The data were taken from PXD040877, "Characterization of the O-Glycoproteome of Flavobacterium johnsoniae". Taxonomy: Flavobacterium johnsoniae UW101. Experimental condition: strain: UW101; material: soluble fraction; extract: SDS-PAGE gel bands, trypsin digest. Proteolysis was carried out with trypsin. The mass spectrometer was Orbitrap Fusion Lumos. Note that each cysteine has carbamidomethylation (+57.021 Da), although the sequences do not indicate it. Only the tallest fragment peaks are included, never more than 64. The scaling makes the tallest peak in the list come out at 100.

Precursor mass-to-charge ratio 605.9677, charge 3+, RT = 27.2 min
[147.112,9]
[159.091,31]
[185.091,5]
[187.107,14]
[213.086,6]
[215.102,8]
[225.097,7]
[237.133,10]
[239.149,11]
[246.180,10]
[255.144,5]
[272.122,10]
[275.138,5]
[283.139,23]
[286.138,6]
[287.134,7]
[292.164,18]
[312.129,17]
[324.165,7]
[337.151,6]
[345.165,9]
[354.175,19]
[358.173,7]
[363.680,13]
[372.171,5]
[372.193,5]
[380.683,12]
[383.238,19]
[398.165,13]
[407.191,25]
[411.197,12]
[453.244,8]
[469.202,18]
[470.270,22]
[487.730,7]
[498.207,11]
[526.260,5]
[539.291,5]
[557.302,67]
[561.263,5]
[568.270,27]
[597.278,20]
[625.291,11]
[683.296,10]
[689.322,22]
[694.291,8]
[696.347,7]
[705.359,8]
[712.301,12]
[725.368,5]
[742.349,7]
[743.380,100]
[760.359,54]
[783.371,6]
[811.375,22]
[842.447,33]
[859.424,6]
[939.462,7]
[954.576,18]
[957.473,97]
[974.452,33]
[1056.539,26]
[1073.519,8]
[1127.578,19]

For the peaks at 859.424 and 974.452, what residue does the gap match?
Gap: 115.028 | Match: aspartate (D) | Residue mass: 115.027

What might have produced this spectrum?
YKDPGQAVDVWSSHVK (99%)

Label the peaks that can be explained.
m/z 147.112: y1+
m/z 159.091: immonium W
m/z 185.091: int(DP-CO)
m/z 187.107: int(VD-CO)
m/z 213.086: int(DP)
m/z 215.102: int(VD)
m/z 225.097: int(SH)
m/z 237.133: int(HV)
m/z 246.180: y2+
m/z 275.138: b2-NH3+
m/z 283.139: int(PGQ)
m/z 286.138: int(AVD)
m/z 292.164: b2+
m/z 312.129: int(SSH)
m/z 324.165: int(SHV)
m/z 345.165: b6++
m/z 354.175: int(PGQA)
m/z 363.680: y6-NH3++
m/z 372.171: b7-NH3++
m/z 372.193: y6++
m/z 380.683: b7++
m/z 383.238: y3+
m/z 398.165: int(DPGQ)
m/z 407.191: b3+
m/z 411.197: int(SSHV)
m/z 453.244: y4-NH3+
m/z 470.270: y4+
m/z 487.730: b9++
m/z 498.207: int(WSSH)
m/z 539.291: y5-H2O+
m/z 557.302: y5+
m/z 561.263: b5+
m/z 568.270: int(PGQAVD)
m/z 689.322: b6+
m/z 696.347: y13-H2O++
m/z 705.359: y13++
m/z 725.368: y6-H2O+
m/z 742.349: b7-H2O+
m/z 743.380: y6+
m/z 760.359: b7+
m/z 842.447: y7+
m/z 859.424: b8+
m/z 939.462: y8-H2O+
m/z 957.473: y8+
m/z 974.452: b9+
m/z 1056.539: y9+
m/z 1073.519: b10+
m/z 1127.578: y10+

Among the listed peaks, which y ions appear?
y1, y2, y3, y4, y5, y6, y7, y8, y9, y10 and y13.

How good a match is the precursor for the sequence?
m/z calculated: 605.9723. Resulting error: -7.6 ppm.

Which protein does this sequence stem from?
Peptidoglycan glycosyltransferase (Fjoh_1455, A5FJX5), residues 377 to 392.